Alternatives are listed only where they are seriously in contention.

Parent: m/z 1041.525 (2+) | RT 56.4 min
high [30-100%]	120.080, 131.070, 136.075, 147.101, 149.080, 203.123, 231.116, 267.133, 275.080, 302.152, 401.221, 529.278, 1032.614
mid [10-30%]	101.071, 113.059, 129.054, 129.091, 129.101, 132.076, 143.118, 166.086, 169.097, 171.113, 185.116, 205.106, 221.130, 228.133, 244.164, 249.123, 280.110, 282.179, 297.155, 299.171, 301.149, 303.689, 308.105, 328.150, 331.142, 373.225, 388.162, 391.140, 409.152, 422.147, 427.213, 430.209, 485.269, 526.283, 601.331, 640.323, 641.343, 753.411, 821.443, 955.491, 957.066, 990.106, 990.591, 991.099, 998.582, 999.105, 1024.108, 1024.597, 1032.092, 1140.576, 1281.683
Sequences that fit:
#1 MVAVQPTEVVNILNC[+57.0215]FTF	probable
Modifications: carbamidomethylation on C15; Monoisotopic mass: 2081.0326 Da; Cleavages seen: 8 of 17; Taxon: Homo sapiens; Neutral mass: 2081.035 Da; Specificity: one end was not made by the enzyme
Fragment annotation:
imm(Q) 101.071
imm(F) 120.080
y1 166.086
a2 203.123
b2 231.116
y2-18 249.123
y2 267.133
AVQ internal 299.171
b3 302.152
PTE internal 328.150
a4 373.225
LNC[+57.0215] internal 388.162
C[+57.0215]FT-18 internal 391.140
b4 401.221
C[+57.0215]FT internal 409.152
NC[+57.0215]F internal 422.147
PTEVV internal 526.283
b5 529.278
b9 955.491
b12 1281.683

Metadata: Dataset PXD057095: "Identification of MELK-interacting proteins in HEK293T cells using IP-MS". Derived from Homo sapiens. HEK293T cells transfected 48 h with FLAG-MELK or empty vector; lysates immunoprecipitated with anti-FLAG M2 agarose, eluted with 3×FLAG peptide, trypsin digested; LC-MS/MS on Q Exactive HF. Conditions of this sample: strain: HEK293T; material: cell lysate; extract: anti-FLAG immunoprecipitate, 3×FLAG peptide eluate; time: 48 h after transfection. The sample was digested using trypsin. Instrument: Q Exactive HF (fragmentation by HCD).